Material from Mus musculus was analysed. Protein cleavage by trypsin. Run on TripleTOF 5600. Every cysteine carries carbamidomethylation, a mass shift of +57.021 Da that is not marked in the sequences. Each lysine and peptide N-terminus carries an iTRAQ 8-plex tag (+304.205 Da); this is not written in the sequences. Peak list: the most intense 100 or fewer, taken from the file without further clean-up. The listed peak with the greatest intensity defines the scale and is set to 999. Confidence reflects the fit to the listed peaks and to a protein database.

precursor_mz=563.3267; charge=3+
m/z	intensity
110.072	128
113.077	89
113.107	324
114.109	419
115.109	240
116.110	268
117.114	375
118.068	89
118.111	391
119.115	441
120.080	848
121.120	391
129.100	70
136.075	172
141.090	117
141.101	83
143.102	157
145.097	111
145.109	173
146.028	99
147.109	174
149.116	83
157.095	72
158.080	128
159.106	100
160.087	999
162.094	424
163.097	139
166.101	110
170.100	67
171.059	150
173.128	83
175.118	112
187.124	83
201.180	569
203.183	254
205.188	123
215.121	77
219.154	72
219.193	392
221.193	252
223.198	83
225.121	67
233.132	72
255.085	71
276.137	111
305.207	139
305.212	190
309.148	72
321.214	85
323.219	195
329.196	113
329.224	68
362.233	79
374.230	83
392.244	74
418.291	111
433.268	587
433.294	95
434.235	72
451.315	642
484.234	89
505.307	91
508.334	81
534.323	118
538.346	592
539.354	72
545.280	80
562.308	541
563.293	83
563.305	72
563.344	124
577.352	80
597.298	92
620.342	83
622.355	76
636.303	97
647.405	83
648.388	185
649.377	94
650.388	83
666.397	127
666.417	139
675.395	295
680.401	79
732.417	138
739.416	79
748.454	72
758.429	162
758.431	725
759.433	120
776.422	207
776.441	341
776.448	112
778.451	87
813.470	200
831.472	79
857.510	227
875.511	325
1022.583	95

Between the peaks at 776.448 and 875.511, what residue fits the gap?
Gap 99.063: valine (V), residue mass 99.068.

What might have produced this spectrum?
QELTVFQSK (confidence 99%)

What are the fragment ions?
ion	m/z
y1	451.32
y2	538.35
y3	666.42
y4	813.47
b1	433.27
b3	675.40
b4	776.45
b5	875.51
b6	1022.58
y3-H2O	648.39
y3-NH3	649.38
b2-NH3	545.28
b4-H2O	758.43
b5-H2O	857.51
a2	534.32
a3	647.41
cleaved tag	305.21
reporter	113.11
reporter	114.11
reporter	115.11
reporter	116.11
reporter	117.11
reporter	118.11
reporter	119.12
reporter	121.12
y2 isotope	539.35
b4-H2O isotope	759.43

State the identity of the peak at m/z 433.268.
m/z 433.268 = b1; the first residue (Q), charge 1+.